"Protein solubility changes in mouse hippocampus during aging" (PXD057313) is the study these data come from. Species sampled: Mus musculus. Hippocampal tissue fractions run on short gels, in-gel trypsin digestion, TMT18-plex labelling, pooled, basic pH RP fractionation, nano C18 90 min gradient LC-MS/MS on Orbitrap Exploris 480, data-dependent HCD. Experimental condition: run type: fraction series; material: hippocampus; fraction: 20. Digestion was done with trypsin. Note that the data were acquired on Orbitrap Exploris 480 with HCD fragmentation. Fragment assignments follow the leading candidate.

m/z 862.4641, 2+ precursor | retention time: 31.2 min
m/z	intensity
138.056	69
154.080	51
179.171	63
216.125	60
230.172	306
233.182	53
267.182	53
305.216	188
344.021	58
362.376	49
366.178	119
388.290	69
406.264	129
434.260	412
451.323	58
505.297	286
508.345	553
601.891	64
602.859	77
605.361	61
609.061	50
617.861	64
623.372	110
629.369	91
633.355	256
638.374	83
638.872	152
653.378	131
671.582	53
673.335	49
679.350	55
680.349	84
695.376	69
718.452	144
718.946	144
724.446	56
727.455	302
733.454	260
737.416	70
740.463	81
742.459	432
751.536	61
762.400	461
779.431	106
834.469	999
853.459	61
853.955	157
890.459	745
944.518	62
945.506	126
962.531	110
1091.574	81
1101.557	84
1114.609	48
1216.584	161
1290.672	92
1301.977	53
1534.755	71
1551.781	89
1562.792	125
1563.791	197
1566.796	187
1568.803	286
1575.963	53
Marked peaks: 451.32 is y1 +K[TMTpro], 508.35 is y2 +G, 623.37 is y3 +D, 737.42 is y4 +N, 834.47 is y5 +P, 962.53 is y6 +Q, 1091.57 is y7 +E, 1290.67 is y9 +AQ, 434.26 is b1 +[TMTpro]-E, 505.30 is b2 +A, 633.36 is b3 +Q, 762.40 is b4 +E, 890.46 is b5 +Q, 1101.56 is b7 +PN, 1216.58 is b8 +D, 944.52 is y6-H2O, 945.51 is y6-NH3, 406.26 is a1, 605.36 is a3, 853.46 is p-H2O^2, 853.96 is p-NH3^2, 305.22 is whole tag
Candidate: [TMTpro]-EAQEQPNDGK[TMTpro]
How sure: 0.99
Mods: a TMTpro tag on the N-terminus and a TMTpro tag on K10
Theoretical neutral mass: 1722.9034 Da
Precursor mass error: +6.0 ppm
Explained intensity: 53%
Bond coverage: 9 of 9
Protein match: Roundabout homolog 1 (Robo1, O89026)
Residues: 1513-1522
Species: Mus musculus
Precursor neutral mass: 1722.914 Da
Order taken from the database: none